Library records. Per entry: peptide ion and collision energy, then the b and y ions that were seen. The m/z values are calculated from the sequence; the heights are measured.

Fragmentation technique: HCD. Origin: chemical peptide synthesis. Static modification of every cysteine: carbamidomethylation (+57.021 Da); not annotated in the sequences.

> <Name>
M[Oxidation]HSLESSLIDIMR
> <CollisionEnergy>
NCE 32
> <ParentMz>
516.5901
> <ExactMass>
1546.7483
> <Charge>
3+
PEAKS
175.119/35 [y1]  243.112/4 [b4^2]
285.102/18 [b2]  306.159/9 [y2]
307.634/6 [b5^2]  324.181/4 [y5^2]
372.134/8 [b3]  419.243/41 [y3]
485.218/10 [b4]  534.270/100 [y4]
614.260/19 [b5]  647.354/83 [y5]
701.292/5 [b6]  760.439/10 [y6]
788.324/12 [b7]
END

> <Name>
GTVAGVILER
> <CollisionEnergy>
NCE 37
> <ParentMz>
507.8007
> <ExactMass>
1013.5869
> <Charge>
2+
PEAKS
159.076/12 [b2]  175.119/29 [y1]
258.145/12 [b3]  304.162/6 [y2]
329.182/3 [b4]  386.203/1 [b5]
417.246/15 [y3]  530.330/35 [y4]
629.398/14 [y5]  686.420/100 [y6]
757.457/100 [y7]  856.525/16 [y8]
END

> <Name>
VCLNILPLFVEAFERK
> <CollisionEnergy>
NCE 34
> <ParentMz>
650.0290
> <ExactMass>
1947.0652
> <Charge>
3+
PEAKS
147.113/3 [y1]  260.106/50 [b2]
303.214/8 [y2]  325.685/1 [y5^2]
373.190/6 [b3]  390.206/2 [y6^2]
432.257/3 [y3]  439.740/3 [y7^2]
487.233/6 [b4]  513.274/6 [y8^2]
569.816/4 [y9^2]  579.325/12 [y4]
600.317/9 [b5]  618.343/55 [y10^2]
650.362/45 [y5]  674.885/25 [y11^2]
713.401/6 [b6]  731.427/3 [y12^2]
779.405/35 [y6]  788.448/4 [y13^2]
810.454/2 [b7]  844.990/4 [y14^2]
878.473/28 [y7]  923.538/2 [b8]
1025.542/30 [y8]  1138.625/11 [y9]
1235.678/100 [y10]  1348.762/10 [y11]
1461.846/2 [y12]  1575.889/1 [y13]
END

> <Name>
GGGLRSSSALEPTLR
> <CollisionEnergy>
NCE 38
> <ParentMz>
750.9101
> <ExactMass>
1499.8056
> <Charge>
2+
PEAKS
175.119/100 [y1]  285.156/6 [b4]
441.257/5 [b5]  486.303/80 [y4]
615.346/5 [y5]  702.353/18 [b8]
773.390/19 [b9]  799.467/7 [y7]
886.474/36 [b10]  973.531/20 [y9]
1015.517/61 [b11]  1060.563/30 [y10]
1213.617/5 [b13]
END

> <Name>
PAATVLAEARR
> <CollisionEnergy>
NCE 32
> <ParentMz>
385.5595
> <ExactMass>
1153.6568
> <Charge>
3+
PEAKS
169.097/18 [b2]  175.119/25 [y1]
201.632/9 [y3^2]  240.134/5 [b3]
266.154/1 [y4^2]  301.672/3 [y5^2]
331.220/1 [y2]  341.182/2 [b4]
358.214/12 [y6^2]  402.257/7 [y3]
407.748/14 [y7^2]  440.250/1 [b5]
458.272/27 [y8^2]  493.791/68 [y9^2]
529.309/100 [y10^2]  531.300/5 [y4]
553.334/1 [b6]  602.337/14 [y5]
715.421/12 [y6]  814.489/3 [y7]
915.537/1 [y8]  986.574/1 [y9]
END

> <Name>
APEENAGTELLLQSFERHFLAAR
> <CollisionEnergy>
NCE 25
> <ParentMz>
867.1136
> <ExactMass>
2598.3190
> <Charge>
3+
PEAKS
169.097/20 [b2]  175.119/4 [y1]
298.140/19 [b3]  427.182/20 [b4]
435.756/3 [y7^2]  541.225/17 [b5]
612.262/22 [b6]  617.328/8 [y10^2]
681.357/8 [y11^2]  714.405/2 [y6]
737.899/6 [y12^2]  794.441/11 [y13^2]
850.983/14 [y14^2]  899.374/3 [b9]
915.505/16 [y15^2]  966.029/18 [y16^2]
994.539/100 [y17^2]  1030.058/46 [y18^2]
1087.079/58 [y19^2]  1125.542/4 [b11]
1151.601/36 [y20^2]  1216.122/43 [y21^2]
END